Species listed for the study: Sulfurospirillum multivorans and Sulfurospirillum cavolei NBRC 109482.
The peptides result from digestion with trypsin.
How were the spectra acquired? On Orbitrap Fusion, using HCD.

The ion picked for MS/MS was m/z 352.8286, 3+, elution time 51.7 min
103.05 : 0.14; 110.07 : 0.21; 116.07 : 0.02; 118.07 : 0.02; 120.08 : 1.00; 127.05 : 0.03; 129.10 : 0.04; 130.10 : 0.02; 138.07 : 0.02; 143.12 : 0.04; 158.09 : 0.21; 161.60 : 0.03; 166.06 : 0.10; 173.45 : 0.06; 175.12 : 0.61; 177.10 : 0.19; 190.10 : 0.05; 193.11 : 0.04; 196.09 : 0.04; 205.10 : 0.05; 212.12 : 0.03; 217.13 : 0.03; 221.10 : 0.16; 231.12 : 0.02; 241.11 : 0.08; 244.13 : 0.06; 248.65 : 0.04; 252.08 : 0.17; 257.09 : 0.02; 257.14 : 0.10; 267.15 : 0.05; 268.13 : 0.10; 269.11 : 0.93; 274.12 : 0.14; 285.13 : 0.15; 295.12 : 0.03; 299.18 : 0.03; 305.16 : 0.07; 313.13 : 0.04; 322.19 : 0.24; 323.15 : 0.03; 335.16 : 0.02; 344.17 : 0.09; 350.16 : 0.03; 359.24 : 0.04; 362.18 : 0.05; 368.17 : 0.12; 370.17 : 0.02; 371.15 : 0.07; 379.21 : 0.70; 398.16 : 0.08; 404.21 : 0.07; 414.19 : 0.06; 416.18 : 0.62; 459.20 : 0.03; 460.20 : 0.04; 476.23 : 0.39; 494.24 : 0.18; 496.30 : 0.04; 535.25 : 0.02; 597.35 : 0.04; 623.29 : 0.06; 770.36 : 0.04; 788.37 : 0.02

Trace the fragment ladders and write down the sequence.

At charge 3+, a precursor m/z of 352.8286 gives a neutral mass of 1055.464 Da.

The y ladder begins at 19.018 (water plus a proton) and is read from the C-terminus:
y1 175.12: +156.10 = R
y2 322.19: +147.07 = F
y3 379.21: +57.02 = G
y4 494.24: +115.03 = D
y6 788.37: +294.13 = tentatively F + F
Subtracting the last y ion from MH+: 268.10 = possibly H + M

b ladder, starting at 1.007 for a proton, read from the N-terminus:
b2 269.11: +268.10 = possibly H + M
b3 416.18: +147.07 = F

The complement of y 494.24 lies 147.06 from b 416.18: F

From these steps alone: <268.10>FFDGFR.

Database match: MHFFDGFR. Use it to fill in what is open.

MH accounts for the 268.10 gap (calc. 268.099).
The peptide's calculated mass is 1055.465 Da.

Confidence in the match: confident
Peaks accounted for:
- 110.07: imm H
- 120.08: imm F
- 158.09: y1-NH3
- 161.60: y2²⁺
- 175.12: y1
- 177.10: internal GF-CO
- 205.10: internal GF
- 241.11: a2
- 257.14: internal HF-CO
- 269.11: b2
- 285.13: internal HF
- 305.16: y2-NH3
- 322.19: y2
- 362.18: y3-NH3
- 379.21: y3
- 398.16: b3-H2O
- 416.18: b3
- 476.23: y4-H2O
- 494.24: y4
- 623.29: y5-H2O
- 770.36: y6-H2O
- 788.37: y6